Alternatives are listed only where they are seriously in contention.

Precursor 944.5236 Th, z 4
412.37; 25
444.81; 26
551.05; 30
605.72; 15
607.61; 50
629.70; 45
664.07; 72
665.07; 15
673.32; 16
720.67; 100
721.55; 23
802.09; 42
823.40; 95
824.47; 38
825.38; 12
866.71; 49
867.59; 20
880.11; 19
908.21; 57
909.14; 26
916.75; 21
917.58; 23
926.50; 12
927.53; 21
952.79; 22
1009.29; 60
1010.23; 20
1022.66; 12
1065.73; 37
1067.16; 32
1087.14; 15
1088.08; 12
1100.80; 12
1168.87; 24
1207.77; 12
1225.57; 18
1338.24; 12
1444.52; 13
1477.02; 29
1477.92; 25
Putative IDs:
#1 (+229.16)-SVK(+229.16)DLVILLYETALLSSGFSLEDPQTHANR [0.90]
Chemical formula: C164[13C]8H278N40[15N]2O52
Calculated monoisotopic mass: 3774.0609 Da
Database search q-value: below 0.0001
Measured neutral mass: 3774.065 Da
Peaks accounted for: 412.37: y7²⁺, 444.81: b4²⁺, 551.05: b6²⁺, 607.61: b7²⁺, 664.07: b8²⁺, 720.67: b9²⁺, 802.09: b10²⁺, 823.40: y7, 824.47: y7 13C, 866.71: b11²⁺, 880.11: y16²⁺, 927.53: y17-H2O²⁺, 952.79: b13²⁺, 1009.29: b14²⁺, 1022.66: y19²⁺, 1065.73: b15²⁺, 1067.16: y9, 1087.14: y20²⁺, 1100.80: b6, 1168.87: y21²⁺, 1225.57: y22²⁺, 1338.24: y24²⁺, 1444.52: y26²⁺, 1477.02: b23²⁺

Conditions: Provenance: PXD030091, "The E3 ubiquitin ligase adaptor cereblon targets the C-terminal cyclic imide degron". The study covers Homo sapiens and Bos taurus. Sample details: strain: HEK293T; material: cells. The enzyme used for digestion was trypsin. MS/MS on Orbitrap Fusion Lumos, fragmentation by CID. Fragment masses are of low resolution, good to about 0.5 m/z.